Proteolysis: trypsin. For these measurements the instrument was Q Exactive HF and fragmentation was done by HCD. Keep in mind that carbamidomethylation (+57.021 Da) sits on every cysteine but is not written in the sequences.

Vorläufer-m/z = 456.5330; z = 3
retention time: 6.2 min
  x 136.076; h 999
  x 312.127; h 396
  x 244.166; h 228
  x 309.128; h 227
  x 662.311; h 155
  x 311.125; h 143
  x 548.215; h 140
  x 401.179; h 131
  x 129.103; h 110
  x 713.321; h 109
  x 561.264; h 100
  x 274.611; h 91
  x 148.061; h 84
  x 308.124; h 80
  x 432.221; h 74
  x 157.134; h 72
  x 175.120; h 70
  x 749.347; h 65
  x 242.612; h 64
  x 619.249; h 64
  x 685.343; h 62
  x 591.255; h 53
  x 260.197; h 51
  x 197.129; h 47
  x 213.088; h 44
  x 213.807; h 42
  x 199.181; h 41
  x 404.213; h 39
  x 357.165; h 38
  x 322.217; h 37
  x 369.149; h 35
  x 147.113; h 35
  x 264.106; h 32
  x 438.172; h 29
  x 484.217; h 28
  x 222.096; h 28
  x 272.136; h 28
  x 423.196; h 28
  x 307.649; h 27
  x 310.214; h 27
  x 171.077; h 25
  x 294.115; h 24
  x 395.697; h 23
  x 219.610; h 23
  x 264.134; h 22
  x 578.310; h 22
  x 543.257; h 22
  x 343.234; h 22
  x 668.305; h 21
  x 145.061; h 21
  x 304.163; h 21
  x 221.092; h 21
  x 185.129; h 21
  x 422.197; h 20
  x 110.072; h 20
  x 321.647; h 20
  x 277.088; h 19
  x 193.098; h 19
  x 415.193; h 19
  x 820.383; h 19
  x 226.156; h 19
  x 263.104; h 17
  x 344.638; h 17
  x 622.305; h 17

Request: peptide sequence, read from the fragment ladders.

Precursor m/z = 456.5330, charge = 3+, neutral mass = 1366.577 Da.

y ions read from the C-terminal end; the starting point is water plus a proton (19.018):
y1 175.120: +156.102 = R
y2 304.163: +129.043 = E
y3 432.221: +128.058 = Q
y4 561.264: +129.043 = E
y5 662.311: +101.047 = T
y6 749.347: +87.036 = S
y7 820.383: +71.036 = A
Beyond the last y ion, up to the whole peptide (MH+): 547.20 = residues not identified by this step

We read the b series from the N-terminus, starting from a proton (1.007):
b2 272.136: +271.129 = possibly D + R
b3 401.179: +129.043 = E
b4 548.215: +147.036 = M(+15.99)
b5 619.249: +71.034 = A

That gives [271.129]EM[Oxidation]ASTEQER; these steps do not settle the rest.

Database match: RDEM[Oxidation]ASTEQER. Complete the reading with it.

Gap 271.129 -> RD (271.128)
Whole peptide: calculated 1366.578 Da, measured 1366.577.

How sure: very high
Ion assignments: 175.120 y1 | 304.163 y2 | 432.221 y3 | 561.264 y4 | 662.311 y5 | 749.347 y6 | 820.383 y7 | 484.217 y8^2 | 272.136 b2 | 401.179 b3 | 548.215 b4 | 274.611 b4^2 | 619.249 b5 | 415.193 y3-17 | 543.257 y4-18 | 344.638 b6-18^2 | 591.255 a5